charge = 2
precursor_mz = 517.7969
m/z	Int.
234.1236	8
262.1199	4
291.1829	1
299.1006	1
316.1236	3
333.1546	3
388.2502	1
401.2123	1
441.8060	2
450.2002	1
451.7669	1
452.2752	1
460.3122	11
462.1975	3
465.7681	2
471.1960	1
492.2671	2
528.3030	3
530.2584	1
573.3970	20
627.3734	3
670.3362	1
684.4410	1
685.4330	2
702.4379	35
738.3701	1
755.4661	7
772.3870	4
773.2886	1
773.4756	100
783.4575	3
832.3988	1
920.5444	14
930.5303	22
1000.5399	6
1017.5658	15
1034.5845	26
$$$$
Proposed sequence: NFAELK[hydroxyisobutyryl]VK (good, 90%)
Modified residues: hydroxyisobutyrylation on K6
Calculated mass: 1033.5808 Da
Explained intensity: 76%
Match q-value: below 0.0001
Source protein: Large ribosomal subunit protein uL30 (Rpl7, P14148)
Location: 46-53
Protein's organism: Mus musculus
Measured neutral mass: 1033.579 Da
Stretches of unproven order: K6-K8
Ion assignments:
* 773.48 = y6
* 702.44 = y5
* 1034.58 = p
* 573.40 = y4
* 920.54 = y7
* 460.31 = y3
* 234.12 = a2
* 755.47 = y6-H2O
* 262.12 = b2
* 772.39 = b6-NH3
* 528.30 = int. AELK[hydroxyisobutyryl]
* 333.15 = b3
* 462.20 = b4
* 451.77 = y7-H2O++

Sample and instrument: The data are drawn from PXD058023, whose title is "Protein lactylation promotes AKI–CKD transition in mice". Sampled organism(s): Mus musculus. Recorded for this sample: material: kidney. Protease for the digest: trypsin. For these measurements the instrument was timsTOF Pro. Where isotope peaks gave a fragment's charge, it was converted to its singly charged m/z.